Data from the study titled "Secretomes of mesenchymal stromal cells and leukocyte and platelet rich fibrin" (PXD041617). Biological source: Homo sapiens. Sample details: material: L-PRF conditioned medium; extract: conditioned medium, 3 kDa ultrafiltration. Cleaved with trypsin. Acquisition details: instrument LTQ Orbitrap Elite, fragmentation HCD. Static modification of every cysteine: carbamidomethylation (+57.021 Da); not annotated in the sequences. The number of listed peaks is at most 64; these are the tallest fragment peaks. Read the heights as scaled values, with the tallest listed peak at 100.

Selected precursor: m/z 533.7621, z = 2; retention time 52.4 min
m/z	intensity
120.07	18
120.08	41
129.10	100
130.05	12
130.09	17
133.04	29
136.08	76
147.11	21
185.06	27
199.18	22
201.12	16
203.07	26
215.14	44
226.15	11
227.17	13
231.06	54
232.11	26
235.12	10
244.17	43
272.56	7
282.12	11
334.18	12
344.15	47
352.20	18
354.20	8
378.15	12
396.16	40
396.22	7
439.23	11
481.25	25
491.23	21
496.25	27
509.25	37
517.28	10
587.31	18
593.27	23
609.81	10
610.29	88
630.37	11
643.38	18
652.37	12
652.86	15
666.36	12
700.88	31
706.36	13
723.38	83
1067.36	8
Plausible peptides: {"DDILNGSHPV": "confident"}
PTMs: none
Calculated mass: 1065.5091 Da
Intensity explained: 39%
Cleavages seen: 7 of 9
Peak annotations: a2 (203.07), y2 (215.14), b2 (231.06), int GSH (282.12), b3 (344.15), y3 (352.20), int NGSH (396.16), y4 (439.23), y5 (496.25), y6-NH3 (593.27), y6 (610.29), y7-NH3 (706.36), y7 (723.38)